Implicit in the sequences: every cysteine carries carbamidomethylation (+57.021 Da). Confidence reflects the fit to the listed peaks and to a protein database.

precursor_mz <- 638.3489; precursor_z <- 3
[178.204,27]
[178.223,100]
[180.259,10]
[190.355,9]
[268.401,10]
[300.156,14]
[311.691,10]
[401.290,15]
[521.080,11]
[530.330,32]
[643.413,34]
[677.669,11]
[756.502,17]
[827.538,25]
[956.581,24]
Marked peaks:
300.16 b3
401.29 y3
530.33 y4
643.41 y5
756.50 y6
827.54 y7
956.58 y8
Peptide call: ADLATDQK[GG]EALLELLR
Match confidence: high, 90%
Other possibilities: none close
Mods: a diglycine remnant of ubiquitin on K8
Chemical formula: C82H141N23O29
Calculated monoisotopic mass: 1912.0266 Da
Precursor error: -0.9 ppm
Intensity explained: 46%
Protein match: Bystin (BYSL, Q13895)
Observed mass: 1912.025 Da

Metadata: The sample comes from Homo sapiens. The study maps ubiquitylation sites in the ubiquitin ligase mysterin by ubiquitin remnant (K-ε-GG) profiling. HEK293T cells transiently expressed FLAG-tagged wild-type mysterin or its RING finger, RZ finger, ATPase, or combined mutants, or an empty mock control, each in duplicate. Conditions of this sample: strain: HEK293T; material: cells; genotype: mysterin RING finger and ATPase mutant (H4014N/K2426A/K2775A) overexpression; extract: K-ε-GG ubiquitin remnant peptide enrichment. Proteins were cut into peptides with trypsin. The mass spectrometer used was Orbitrap Fusion Lumos, with HCD as the fragmentation method.